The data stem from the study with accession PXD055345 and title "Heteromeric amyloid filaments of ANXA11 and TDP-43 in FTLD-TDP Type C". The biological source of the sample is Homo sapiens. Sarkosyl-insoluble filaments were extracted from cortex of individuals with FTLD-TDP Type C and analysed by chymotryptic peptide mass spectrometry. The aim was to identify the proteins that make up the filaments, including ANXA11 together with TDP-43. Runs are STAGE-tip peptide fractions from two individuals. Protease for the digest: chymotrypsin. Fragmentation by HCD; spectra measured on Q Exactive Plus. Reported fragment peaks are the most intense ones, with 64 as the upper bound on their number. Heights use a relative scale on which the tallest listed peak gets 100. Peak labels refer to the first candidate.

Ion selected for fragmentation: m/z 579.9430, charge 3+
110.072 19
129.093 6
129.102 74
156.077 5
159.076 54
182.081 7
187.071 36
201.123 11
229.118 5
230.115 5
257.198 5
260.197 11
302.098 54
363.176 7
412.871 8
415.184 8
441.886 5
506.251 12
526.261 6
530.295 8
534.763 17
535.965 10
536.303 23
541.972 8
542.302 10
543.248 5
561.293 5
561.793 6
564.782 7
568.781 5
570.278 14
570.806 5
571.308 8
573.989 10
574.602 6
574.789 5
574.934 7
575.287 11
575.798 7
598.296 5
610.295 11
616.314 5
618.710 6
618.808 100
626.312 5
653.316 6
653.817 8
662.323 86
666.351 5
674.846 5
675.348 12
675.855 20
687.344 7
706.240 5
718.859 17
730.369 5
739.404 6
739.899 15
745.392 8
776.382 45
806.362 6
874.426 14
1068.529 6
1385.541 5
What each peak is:
745.392,y7
874.426,y8
506.251,y9++
1068.529,y10
534.763,y10++
570.278,y11++
618.808,y12++
662.323,y13++
718.859,y14++
776.382,y15++
187.071,b2
302.098,b3
415.184,b4
610.295,y12-NH3++
653.316,y13-H2O++
653.817,y13-NH3++
159.076,a2
201.123,LS internal
229.118,DL internal
363.176,PAGH internal
110.072,H immonium
Best hit: DADLSPAGHEEAKRGGQ 99%
Bonds covered: 9 of 16
Observed mass: 1736.807 Da
Residues whose order the peaks leave open: D1-A2, E11-Q17